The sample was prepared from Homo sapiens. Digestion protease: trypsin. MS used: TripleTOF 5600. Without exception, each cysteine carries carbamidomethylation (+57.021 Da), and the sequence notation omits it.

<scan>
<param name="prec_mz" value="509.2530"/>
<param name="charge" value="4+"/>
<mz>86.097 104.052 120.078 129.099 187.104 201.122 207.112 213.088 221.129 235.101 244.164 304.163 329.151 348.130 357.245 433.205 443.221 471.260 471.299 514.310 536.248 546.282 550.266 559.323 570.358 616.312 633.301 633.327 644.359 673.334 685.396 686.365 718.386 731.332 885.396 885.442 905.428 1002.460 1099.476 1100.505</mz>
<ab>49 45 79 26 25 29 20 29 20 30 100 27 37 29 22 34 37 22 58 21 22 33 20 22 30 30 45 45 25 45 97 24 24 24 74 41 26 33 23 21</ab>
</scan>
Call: FSMPGFKGEGPDVDVNLPK
Assignment confidence: highly likely
Mods: none; Chemical formula: C92H140N22O28S; Calculated monoisotopic mass: 2032.9928 Da; Precursor mass error: -4.9 ppm; Source protein: Neuroblast differentiation-associated protein AHNAK (AHNAK, Q09666); Measured neutral mass: 2032.983 Da; Residues the ladder does not order: F1-V13, P18-K19
Explained peaks: 86.10 [Imm-L/I]; 104.05 [Imm-M]; 120.08 [Imm-F]; 207.11 [a2]; 244.16 [y2]; 348.13 [b3-H2O]; 357.25 [y3]; 471.30 [y4]; 570.36 [y5]; 685.40 [y6]